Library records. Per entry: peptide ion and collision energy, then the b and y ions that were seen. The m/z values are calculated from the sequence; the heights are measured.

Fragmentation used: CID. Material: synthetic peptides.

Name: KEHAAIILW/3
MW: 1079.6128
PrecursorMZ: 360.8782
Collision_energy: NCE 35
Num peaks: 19
198.106 1 b3^2
205.097 24 y1
233.624 1 b4^2
258.145 1 b2
269.143 1 b5^2
318.181 1 y2
325.685 1 b6^2
382.227 7 b7^2
395.204 1 b3
412.245 1 y7^2
431.265 1 y3
438.769 100 b8^2
466.241 1 b4
476.766 1 y8^2
537.278 1 b5
544.349 1 y4
615.386 1 y5
650.362 1 b6
763.446 2 b7

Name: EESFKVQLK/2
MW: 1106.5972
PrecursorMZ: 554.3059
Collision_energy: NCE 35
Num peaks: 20
259.092 10 b2
260.197 14 y2
308.213 2 y5^2
311.148 1 b5^2
346.124 4 b3
360.682 1 b6^2
381.747 3 y6^2
388.255 17 y3
425.263 100 y7^2
487.324 38 y4
489.785 42 y8^2
493.193 2 b4
615.419 33 y5
621.288 3 b5
720.356 8 b6
762.487 21 y6
848.415 8 b7
849.519 57 y7
961.499 19 b8
978.562 1 y8

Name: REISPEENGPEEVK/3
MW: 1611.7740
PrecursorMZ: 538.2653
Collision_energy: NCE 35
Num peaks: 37
147.113 1 y1
200.121 1 b3^2
246.181 31 y2
286.151 1 b2
292.164 6 b5^2
301.163 24 y5^2
329.674 9 y6^2
356.685 39 b6^2
375.224 8 y3
386.695 28 y7^2
399.235 15 b3
421.206 51 b7^2
451.217 16 y8^2
478.228 61 b8^2
486.267 80 b4
504.266 2 y4
506.738 67 b9^2
515.738 1 y9^2
564.264 23 y10^2
583.320 2 b5
601.319 41 y5
607.780 4 y11^2
619.786 11 b11^2
658.341 70 y6
684.307 47 b12^2
712.362 49 b6
728.844 2 y13^2
733.842 100 b13^2
772.384 44 y7
841.405 20 b7
901.426 12 y8
955.448 4 b8
1012.469 4 b9
1030.469 1 y9
1109.522 1 b10
1127.521 1 y10
1238.565 1 b11

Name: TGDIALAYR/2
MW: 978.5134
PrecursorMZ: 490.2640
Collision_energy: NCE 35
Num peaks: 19
159.076 4 b2
175.119 3 y1
274.103 38 b3
297.174 1 y5^2
338.182 24 y2
353.716 1 y6^2
387.187 30 b4
409.219 43 y3
411.229 1 y7^2
439.740 1 y8^2
458.225 31 b5
522.303 56 y4
571.309 22 b6
593.341 100 y5
642.346 12 b7
706.425 21 y6
805.409 4 b8
821.452 15 y7
878.473 2 y8

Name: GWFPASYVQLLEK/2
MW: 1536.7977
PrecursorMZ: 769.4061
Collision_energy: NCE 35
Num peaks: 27
244.108 10 b2
276.155 1 y2
365.229 1 y6^2
389.239 3 y3
391.176 14 b3
488.229 1 b4
490.277 1 y8^2
502.324 3 y4
525.795 1 y9^2
559.266 3 b5
574.322 35 y10^2
630.382 3 y5
646.298 5 b6
647.856 66 y11^2
729.451 6 y6
740.895 1 y12^2
809.362 3 b7
892.514 6 y7
908.430 3 b8
979.546 8 y8
1036.489 2 b9
1050.583 4 y9
1147.636 100 y10
1149.573 5 b10
1262.657 5 b11
1294.704 6 y11
1391.699 3 b12

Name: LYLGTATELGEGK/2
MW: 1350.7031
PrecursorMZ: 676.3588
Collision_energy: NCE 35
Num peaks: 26
204.134 4 y2
277.155 44 b2
333.177 4 y3
367.190 1 y7^2
390.198 31 y4
390.239 31 b3
447.260 4 b4
453.232 1 y9^2
503.282 16 y5
538.285 44 y11^2
548.308 8 b5
619.345 24 b6
619.817 24 y12^2
632.325 13 y6
720.393 3 b7
733.373 41 y7
804.410 35 y8
849.435 6 b8
905.457 20 y9
962.479 100 y10
962.519 100 b9
1019.541 6 b10
1075.563 92 y11
1148.583 10 b11
1205.605 2 b12
1238.626 1 y12

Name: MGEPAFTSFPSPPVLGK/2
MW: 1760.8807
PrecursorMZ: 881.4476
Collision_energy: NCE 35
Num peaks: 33
317.218 4 y3
318.112 2 b3
415.165 1 b4
416.287 1 y4
486.202 6 b5
513.340 2 y5
610.392 28 y6
633.270 24 b6
638.850 2 y12^2
674.369 1 y13^2
697.424 4 y7
722.895 79 y14^2
734.318 13 b7
787.417 7 y15^2
794.477 100 y8
815.927 2 y16^2
821.350 11 b8
941.545 33 y9
968.418 36 b9
1028.578 39 y10
1065.471 2 b10
1129.625 50 y11
1152.503 15 b11
1249.556 1 b12
1276.694 17 y12
1346.609 1 b13
1347.731 4 y13
1444.783 9 y14
1445.677 12 b14
1558.761 11 b15
1573.826 1 y15
1615.782 2 b16
1630.848 1 y16

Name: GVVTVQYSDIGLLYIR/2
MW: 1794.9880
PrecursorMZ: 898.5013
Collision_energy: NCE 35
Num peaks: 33
256.166 1 b3
288.203 8 y2
357.213 5 b4
451.266 62 y3
456.282 10 b5
525.303 1 y9^2
564.350 53 y4
584.340 7 b6
606.835 1 y10^2
670.864 5 y11^2
677.434 24 y5
720.398 3 y12^2
734.456 100 y6
747.404 20 b7
770.922 12 y13^2
820.456 11 y14^2
834.436 10 b8
847.540 26 y7
869.991 8 y15^2
949.463 14 b9
962.567 31 y8
1049.599 74 y9
1062.547 44 b10
1119.568 12 b11
1212.662 79 y10
1232.652 30 b12
1340.721 97 y11
1345.736 47 b13
1439.789 16 y12
1508.800 18 b14
1540.837 10 y13
1621.884 11 b15
1639.905 1 y14

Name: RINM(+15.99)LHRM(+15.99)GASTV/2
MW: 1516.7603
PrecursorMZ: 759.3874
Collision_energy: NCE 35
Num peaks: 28
219.134 1 y2
270.192 10 b2
306.166 17 y3
369.184 1 y7^2
377.203 1 y4
384.235 2 b3
391.211 1 b6^2
434.225 6 y5
469.261 2 b7^2
494.256 1 y9^2
531.271 68 b4
542.779 3 b8^2
571.289 6 b9^2
581.260 1 y6
606.808 25 b10^2
644.355 7 b5
650.324 100 b11^2
681.337 3 y12^2
700.848 35 b12^2
781.414 1 b6
874.420 4 y8
937.515 1 b7
987.504 10 y9
1084.550 4 b8
1134.539 1 y10
1212.609 39 b10
1248.582 13 y11
1299.641 8 b11

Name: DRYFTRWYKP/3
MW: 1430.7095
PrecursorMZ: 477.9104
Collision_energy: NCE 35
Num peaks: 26
204.118 1 y3^2
218.103 1 b3^2
244.166 1 y2
272.135 1 b2
291.637 1 b4^2
297.158 1 y4^2
342.161 1 b5^2
375.208 2 y5^2
407.229 1 y3
420.212 3 b6^2
435.199 1 b3
499.266 1 y7^2
513.251 2 b7^2
580.798 7 y8^2
582.267 31 b4
593.308 2 y4
594.783 25 b8^2
658.830 100 b9^2
658.849 100 y9^2
683.315 1 b5
749.409 1 y5
839.416 1 b6
850.457 1 y6
997.525 1 y7
1025.495 1 b7
1188.558 1 b8

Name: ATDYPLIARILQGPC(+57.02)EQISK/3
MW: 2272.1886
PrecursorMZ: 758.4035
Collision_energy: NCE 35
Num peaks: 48
234.145 1 y2
238.147 1 y4^2
288.119 4 b3
347.229 1 y3
382.684 1 y6^2
431.210 2 y7^2
451.182 5 b4
459.721 3 y8^2
475.287 1 y4
501.274 2 b9^2
523.750 2 y9^2
548.235 2 b5
557.816 4 b10^2
580.292 2 y10^2
604.330 1 y5
614.358 4 b11^2
636.834 3 y11^2
661.319 2 b6
678.388 8 b12^2
706.898 6 b13^2
714.885 5 y12^2
750.404 11 y13^2
764.361 1 y6
774.403 2 b7
806.946 6 y14^2
835.440 1 b15^2
845.440 3 b8
861.413 5 y7
863.488 5 y15^2
899.961 2 b16^2
912.014 100 y16^2
918.435 13 y8
963.991 1 b17^2
1001.541 2 b9
1020.533 4 b18^2
1046.494 6 y9
1051.059 35 y18^2
1064.049 2 b19^2
1101.583 1 y19^2
1114.625 1 b10
1159.578 1 y10
1227.710 1 b11
1272.662 1 y11
1355.768 1 b12
1412.790 1 b13
1428.763 1 y12
1499.800 1 y13
1612.884 1 y14